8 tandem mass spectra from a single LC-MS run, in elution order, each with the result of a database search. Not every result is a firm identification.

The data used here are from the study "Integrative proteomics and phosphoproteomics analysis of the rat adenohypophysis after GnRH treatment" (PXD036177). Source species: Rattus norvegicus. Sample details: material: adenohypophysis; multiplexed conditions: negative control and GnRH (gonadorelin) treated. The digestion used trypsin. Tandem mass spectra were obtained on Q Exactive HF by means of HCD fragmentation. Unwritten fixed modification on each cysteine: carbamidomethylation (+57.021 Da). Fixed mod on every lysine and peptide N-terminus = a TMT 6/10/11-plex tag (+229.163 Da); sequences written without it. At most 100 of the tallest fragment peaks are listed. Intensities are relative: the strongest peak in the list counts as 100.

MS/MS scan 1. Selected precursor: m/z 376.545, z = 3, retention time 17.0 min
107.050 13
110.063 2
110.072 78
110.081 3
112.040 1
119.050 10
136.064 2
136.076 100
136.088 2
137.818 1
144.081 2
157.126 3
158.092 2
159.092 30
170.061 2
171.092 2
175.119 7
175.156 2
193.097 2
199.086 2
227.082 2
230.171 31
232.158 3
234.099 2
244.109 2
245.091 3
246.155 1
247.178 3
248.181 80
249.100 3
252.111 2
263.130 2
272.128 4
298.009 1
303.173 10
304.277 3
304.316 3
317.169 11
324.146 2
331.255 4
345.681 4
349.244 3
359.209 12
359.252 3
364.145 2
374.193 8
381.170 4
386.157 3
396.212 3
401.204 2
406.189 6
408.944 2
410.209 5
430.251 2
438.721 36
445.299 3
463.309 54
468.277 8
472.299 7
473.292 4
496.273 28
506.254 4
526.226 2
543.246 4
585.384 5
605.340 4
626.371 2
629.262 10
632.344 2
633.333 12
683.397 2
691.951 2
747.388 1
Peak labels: y1 +R (175.119), y2 +A (246.155), y3 +C (406.189), y4 +H (543.246), y4(2+) (272.128), b1 +E (359.209), b2 +L (472.299), b3 +L (585.384), y1-17 (158.092), y4-17 (526.226), immonium H (110.072), tag ion (230.171)
Sequences that fit:
- ELLHCAR 98%
Calculated monoisotopic mass: 1126.6120 Da
Backbone bonds with an ion: 6 of 6
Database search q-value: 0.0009

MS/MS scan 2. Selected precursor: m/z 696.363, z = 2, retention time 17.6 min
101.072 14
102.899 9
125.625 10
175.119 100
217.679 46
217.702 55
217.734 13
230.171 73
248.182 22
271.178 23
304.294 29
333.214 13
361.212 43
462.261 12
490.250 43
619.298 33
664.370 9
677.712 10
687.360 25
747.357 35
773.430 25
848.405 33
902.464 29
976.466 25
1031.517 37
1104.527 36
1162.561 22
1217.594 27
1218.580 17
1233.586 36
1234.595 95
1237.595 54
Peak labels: y1 +R (175.119), y6 (773.430), y7 +E (902.464), y8 +E (1031.517), b1 +M (361.212), b2 +E (490.250), b3 +E (619.298), b4 +Q (747.357), b5 +T (848.405), b6 +Q (976.466), b7 +Q (1104.527), b8 +I (1217.594), y2-17 (271.178), a1 (333.214), a2 (462.261), parent-18(2+) (687.360), immonium Q (101.072), tag ion (230.171)
Sequences that fit:
- MEEQTQQIR 99%
Calculated monoisotopic mass: 1390.7078 Da
Backbone bonds with an ion: 8 of 8
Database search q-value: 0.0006

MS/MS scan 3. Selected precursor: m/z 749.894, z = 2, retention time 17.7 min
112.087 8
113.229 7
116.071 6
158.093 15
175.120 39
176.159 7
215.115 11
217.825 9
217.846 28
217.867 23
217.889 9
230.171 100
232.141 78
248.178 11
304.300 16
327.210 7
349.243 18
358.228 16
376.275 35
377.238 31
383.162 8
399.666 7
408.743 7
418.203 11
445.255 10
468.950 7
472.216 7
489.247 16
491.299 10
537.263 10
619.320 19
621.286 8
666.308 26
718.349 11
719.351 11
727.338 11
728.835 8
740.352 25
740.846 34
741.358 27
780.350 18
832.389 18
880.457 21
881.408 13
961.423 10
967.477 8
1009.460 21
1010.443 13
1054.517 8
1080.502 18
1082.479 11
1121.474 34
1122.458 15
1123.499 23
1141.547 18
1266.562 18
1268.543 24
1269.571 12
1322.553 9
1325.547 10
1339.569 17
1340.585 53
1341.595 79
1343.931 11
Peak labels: y1 +K (376.275), y2 +D (491.299), y5 +PYE (880.457), y6 +S (967.477), y7 +S (1054.517), y8 +S (1141.547), b1 +Q (358.228), b2 +S (445.255), b4 +SS (619.320), b8 (1123.499)
Sequences that fit:
- QSSSPYEDK 90%
Calculated monoisotopic mass: 1497.7717 Da
Backbone bonds with an ion: 6 of 8
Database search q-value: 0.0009

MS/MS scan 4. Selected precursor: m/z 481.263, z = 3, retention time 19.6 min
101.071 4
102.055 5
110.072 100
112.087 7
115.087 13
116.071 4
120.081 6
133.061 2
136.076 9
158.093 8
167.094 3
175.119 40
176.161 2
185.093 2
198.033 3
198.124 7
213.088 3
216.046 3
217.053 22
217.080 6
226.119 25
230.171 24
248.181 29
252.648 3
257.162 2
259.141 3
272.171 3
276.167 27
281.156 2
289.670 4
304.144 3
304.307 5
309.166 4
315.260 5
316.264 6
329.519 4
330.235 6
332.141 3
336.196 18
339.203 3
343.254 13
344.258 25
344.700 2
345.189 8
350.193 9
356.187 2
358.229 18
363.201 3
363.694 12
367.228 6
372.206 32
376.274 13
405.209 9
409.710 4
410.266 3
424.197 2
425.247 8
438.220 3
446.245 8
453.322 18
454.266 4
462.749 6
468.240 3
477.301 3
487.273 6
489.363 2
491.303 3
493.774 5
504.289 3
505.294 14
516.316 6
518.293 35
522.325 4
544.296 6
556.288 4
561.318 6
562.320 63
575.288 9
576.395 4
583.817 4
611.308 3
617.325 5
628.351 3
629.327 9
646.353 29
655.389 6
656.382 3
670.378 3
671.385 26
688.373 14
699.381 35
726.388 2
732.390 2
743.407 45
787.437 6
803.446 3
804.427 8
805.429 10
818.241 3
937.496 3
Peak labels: y1 +R (175.119), y2 +T (276.167), y3 +E (405.209), y4 +I (518.293), y5 +Q (646.353), y6 +P (743.407), y6(2+) (372.206), y8 +GH (937.496), b1 +Q (358.229), b2 +F (505.294), b3 +G (562.320), b4 +H (699.381), b4(2+) (350.193), b6(2+) +PQ (462.749), b8(2+) +IE (583.817), y1-17 (158.093), y2-17 (259.141), y5-17 (629.327), y6-17 (726.388), y6-18(2+) (363.201), y6-17(2+) (363.694), a1 (330.235), a2 (477.301), a4 (671.385), int(PQ-28) (198.124), int(PQ) (226.119), int(PQI) (339.203), immonium Q (101.071), immonium E (102.055), immonium H (110.072), immonium R-17 (112.087), immonium F (120.081), tag ion (230.171)
Sequences that fit:
- QFGHPQIETR 99%
Calculated monoisotopic mass: 1440.7677 Da
Backbone bonds with an ion: 9 of 9
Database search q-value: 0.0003

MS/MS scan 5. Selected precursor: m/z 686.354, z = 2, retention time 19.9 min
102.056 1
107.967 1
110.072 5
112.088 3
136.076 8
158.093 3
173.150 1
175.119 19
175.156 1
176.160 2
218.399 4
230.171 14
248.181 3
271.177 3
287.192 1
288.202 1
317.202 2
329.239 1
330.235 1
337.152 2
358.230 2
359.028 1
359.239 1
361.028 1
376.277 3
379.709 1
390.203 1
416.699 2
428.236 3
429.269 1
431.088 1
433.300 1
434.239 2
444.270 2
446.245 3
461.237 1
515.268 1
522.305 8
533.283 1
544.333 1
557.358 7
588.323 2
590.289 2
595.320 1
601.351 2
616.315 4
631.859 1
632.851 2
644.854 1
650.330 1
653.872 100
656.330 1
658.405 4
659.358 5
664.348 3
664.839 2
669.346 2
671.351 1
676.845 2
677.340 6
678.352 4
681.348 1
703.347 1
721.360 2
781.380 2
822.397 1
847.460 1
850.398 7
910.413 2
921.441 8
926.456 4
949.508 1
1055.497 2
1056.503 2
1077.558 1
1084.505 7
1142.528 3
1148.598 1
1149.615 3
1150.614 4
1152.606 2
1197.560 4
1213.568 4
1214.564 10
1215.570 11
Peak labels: y1 +R (175.119), y2 +I (288.202), y4 +AY (522.305), y8 (926.456), y9 +E (1055.497), b1 +S (317.202), b2 +E (446.245), b3 +S (533.283), b5 +ST (721.360), b6 +E (850.398), b7 +A (921.441), b8 +Y (1084.505), b9 +I (1197.560), y1-17 (158.093), y2-17 (271.177), y3-17 (434.239), y7-17 (822.397), b2-18 (428.236), b3-18 (515.268), b5-18 (703.347), a8 (1056.503), parent-18(2+) (677.340), immonium E (102.056), immonium R-17 (112.088), immonium Y (136.076), tag ion (230.171)
Sequences that fit:
- SESSTEAYIR 99%
Calculated monoisotopic mass: 1370.6881 Da
Backbone bonds with an ion: 8 of 9
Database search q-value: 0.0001
Species: Rattus norvegicus

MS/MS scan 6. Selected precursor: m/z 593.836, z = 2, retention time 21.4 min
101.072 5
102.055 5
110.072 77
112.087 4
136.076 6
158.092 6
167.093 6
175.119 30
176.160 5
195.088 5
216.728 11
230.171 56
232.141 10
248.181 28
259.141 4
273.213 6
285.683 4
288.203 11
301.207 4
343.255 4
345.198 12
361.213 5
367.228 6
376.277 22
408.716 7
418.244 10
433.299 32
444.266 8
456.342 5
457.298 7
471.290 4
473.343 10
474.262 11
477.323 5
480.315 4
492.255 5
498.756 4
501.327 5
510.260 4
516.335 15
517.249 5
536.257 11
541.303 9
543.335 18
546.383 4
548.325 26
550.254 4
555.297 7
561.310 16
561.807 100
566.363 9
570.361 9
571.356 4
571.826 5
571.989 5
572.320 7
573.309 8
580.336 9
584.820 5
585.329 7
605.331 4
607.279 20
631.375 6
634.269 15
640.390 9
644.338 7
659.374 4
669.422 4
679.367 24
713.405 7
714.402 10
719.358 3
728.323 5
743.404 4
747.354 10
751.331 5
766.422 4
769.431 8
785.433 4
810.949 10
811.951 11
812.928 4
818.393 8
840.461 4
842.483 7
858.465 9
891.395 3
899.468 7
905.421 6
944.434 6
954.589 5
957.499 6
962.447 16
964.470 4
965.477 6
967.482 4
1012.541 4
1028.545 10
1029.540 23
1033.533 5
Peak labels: y1 +R (175.119), y4 +AAT (418.244), y6 +PE (644.338), y7 +V (743.404), y8 +V (842.483), b1 +D (345.198), b2 +V (444.266), b3 +V (543.335), b4 +P (640.390), b5 +E (769.431), b6 +A (840.461), b8 +AT (1012.541), y1-17 (158.092), y2-17 (259.141), parent-17(2+) (585.329), immonium E (102.055), immonium R-17 (112.087), tag ion (230.171)
Sequences that fit:
- DVVPEAATR 90%
Calculated monoisotopic mass: 1185.6556 Da
Backbone bonds with an ion: 7 of 8
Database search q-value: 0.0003
Species: Rattus norvegicus

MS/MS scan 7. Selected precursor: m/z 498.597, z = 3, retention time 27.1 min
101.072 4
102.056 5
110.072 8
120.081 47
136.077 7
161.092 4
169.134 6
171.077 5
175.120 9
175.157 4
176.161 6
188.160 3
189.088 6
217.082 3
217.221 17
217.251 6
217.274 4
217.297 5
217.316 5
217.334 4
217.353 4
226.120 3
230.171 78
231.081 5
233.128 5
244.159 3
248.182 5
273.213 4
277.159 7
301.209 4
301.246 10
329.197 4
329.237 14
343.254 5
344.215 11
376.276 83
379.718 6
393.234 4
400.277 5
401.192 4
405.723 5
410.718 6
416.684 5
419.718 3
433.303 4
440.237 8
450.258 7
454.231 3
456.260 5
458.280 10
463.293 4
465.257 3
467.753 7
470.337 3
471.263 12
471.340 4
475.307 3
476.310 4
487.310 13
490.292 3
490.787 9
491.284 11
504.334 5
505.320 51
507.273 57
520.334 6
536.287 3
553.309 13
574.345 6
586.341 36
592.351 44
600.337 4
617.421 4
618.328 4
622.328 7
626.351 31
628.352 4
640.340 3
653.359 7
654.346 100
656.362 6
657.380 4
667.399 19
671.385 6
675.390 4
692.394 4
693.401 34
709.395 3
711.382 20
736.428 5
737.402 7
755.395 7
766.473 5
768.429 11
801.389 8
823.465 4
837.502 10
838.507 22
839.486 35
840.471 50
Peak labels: y1 +K (376.276), y2 +E (505.320), y3 +S (592.351), y4 +T (693.401), b1 +Y (393.234), b2 +G (450.258), b3 +G (507.273), b4 +F (654.346), b5 +M[Oxidation] (801.389), y2-18 (487.310), y2-18(2+) (244.159), y3-18 (574.345), y4-18 (675.390), a4 (626.351), immonium E (102.056), immonium F (120.081), immonium Y (136.077), tag ion (230.171)
Sequences that fit:
- YGGFM[Oxidation]TSEK 99%
Calculated monoisotopic mass: 1492.7638 Da
Backbone bonds with an ion: 8 of 8
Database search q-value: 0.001
Species: Rattus norvegicus

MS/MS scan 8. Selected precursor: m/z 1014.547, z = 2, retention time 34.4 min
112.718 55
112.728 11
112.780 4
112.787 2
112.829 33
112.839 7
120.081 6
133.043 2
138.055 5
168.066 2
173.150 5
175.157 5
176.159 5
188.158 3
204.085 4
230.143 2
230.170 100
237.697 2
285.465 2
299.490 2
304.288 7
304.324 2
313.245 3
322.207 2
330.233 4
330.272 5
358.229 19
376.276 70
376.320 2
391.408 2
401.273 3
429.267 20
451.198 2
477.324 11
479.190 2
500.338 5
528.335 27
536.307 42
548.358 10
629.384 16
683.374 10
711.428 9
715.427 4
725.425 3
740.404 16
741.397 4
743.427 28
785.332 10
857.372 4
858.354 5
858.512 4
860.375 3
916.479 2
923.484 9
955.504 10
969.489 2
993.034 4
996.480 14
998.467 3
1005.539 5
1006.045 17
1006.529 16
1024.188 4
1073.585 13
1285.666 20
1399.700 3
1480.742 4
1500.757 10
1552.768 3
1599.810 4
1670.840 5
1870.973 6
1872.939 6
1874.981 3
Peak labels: y1 +K (376.276), y8 (1285.666), y11 +TGR (1599.810), y12 +A (1670.840), b1 +Q (358.229), b2 +A (429.267), b5 +TGR (743.427), y10-18 (1480.742), b5-18 (725.425), a1 (330.233), a2 (401.273), parent-18(2+) (1005.539), parent-17(2+) (1006.045), immonium F (120.081), tag ion (230.170)
Sequences that fit:
- QATGRFEEDFIEK 50%
- anything else 50%